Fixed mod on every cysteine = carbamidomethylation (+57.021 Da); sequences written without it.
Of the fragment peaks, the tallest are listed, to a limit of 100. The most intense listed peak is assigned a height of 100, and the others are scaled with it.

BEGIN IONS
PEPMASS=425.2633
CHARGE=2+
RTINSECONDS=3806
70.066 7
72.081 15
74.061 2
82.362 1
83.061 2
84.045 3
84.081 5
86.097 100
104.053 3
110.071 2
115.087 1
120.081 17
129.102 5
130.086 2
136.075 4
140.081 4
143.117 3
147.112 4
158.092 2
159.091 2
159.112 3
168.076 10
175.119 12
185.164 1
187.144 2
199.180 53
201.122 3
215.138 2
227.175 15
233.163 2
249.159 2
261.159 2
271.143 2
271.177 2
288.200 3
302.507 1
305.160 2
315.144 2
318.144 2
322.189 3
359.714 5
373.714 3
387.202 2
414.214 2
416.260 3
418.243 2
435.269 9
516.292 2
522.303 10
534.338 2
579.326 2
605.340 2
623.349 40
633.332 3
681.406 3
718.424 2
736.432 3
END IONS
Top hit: LLTSFLR (confident)
Modified residues: none; Chemical formula: C40H68N10O10; Matched intensity: 72%; Bond coverage: 6 of 6; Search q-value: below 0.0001; Neutral mass: 848.512 Da; Residues the ladder does not order: none
Ion assignments: 74.061: imm T, 86.097: imm L/I, 120.081: imm F, 158.092: y1-NH3, 175.119: y1, 187.144: internal LT-CO, 199.180: a2, 215.138: internal LT, 227.175: b2, 233.163: internal FL-CO, 261.159: internal FL, 271.177: y2-NH3, 288.200: y2, 359.714: y6-H2O++, 416.260: parent-H2O++, 418.243: y3-NH3, 435.269: y3, 522.303: y4, 605.340: y5-H2O, 623.349: y5, 718.424: y6-H2O, 736.432: y6

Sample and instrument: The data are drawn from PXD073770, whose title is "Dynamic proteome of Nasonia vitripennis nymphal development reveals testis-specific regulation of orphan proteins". Derived from Nasonia vitripennis. Proteolysis: trypsin. MS used: Q Exactive HF.